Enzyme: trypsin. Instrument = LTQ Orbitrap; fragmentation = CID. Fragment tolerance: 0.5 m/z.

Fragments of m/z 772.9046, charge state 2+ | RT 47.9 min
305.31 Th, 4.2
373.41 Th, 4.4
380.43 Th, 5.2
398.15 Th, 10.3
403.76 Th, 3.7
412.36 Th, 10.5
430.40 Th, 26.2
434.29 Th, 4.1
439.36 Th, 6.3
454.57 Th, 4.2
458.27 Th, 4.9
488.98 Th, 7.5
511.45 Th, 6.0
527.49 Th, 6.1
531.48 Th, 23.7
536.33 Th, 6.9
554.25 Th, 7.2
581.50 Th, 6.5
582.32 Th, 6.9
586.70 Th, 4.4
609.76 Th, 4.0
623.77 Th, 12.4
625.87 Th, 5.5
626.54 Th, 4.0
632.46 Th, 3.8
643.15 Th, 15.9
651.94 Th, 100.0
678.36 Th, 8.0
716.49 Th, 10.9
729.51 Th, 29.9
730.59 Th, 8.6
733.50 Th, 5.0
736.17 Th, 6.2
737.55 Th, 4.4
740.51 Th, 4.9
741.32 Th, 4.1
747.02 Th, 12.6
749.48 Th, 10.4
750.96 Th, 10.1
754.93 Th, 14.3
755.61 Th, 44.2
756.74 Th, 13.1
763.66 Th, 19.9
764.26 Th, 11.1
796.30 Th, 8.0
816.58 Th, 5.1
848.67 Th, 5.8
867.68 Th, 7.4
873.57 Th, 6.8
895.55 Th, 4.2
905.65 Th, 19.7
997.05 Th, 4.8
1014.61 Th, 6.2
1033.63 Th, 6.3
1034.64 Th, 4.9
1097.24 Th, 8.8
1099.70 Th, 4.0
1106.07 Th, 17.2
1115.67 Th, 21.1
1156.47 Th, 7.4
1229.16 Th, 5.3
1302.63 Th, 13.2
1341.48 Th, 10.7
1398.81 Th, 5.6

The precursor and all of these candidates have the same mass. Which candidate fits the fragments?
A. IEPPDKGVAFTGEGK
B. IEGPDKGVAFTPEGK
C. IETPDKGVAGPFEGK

Chosen: B (IEGPDKGVAFTPEGK).

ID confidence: 99%
Fragment matches:
ion	m/z
y4-H2O	412.36
y4	430.40
y5	531.48
y12(2+)	623.77
y13-H2O(2+)	643.15
y13(2+)	651.94
y6	678.36
y14(2+)	716.49
y7	749.48
parent-H2O(2+)	764.26
b8	796.30
y8	848.67
b9	867.68
y9	905.65
b10	1014.61
y10	1033.63
y10 iso1	1034.64
b11	1115.67
y13	1302.63
b14	1398.81